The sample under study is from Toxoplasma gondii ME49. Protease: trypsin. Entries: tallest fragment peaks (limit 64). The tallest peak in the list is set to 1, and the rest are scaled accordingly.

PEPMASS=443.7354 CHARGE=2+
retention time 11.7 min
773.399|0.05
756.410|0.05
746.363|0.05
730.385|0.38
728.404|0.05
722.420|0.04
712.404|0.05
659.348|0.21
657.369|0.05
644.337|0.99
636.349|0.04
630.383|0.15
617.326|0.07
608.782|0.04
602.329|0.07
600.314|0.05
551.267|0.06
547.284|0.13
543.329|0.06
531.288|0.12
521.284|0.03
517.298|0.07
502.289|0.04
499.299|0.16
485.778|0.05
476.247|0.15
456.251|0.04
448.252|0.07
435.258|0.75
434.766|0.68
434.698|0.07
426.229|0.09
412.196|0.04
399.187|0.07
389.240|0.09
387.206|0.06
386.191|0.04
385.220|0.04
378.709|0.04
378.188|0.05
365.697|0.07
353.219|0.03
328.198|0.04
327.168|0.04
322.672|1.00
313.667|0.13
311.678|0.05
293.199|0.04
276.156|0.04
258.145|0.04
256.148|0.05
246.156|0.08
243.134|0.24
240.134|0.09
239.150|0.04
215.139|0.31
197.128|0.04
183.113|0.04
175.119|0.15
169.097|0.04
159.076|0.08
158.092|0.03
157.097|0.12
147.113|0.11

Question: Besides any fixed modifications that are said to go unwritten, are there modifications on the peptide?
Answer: Nope.

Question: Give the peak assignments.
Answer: y6++ (322.672); y6+ (644.337); a2+ (215.139); b2+ (243.134); y1+ (175.119); y4+ (476.247); y5+ (547.284); y6-H2O++ (313.667); y2+ (246.156); internal EPAT (399.187); y7-H2O++ (378.188); y1-NH3+ (158.092)

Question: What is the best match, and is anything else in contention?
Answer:
#1 LEPATEAR [98%]

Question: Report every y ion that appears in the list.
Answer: y1, y2, y4, y5 and y6.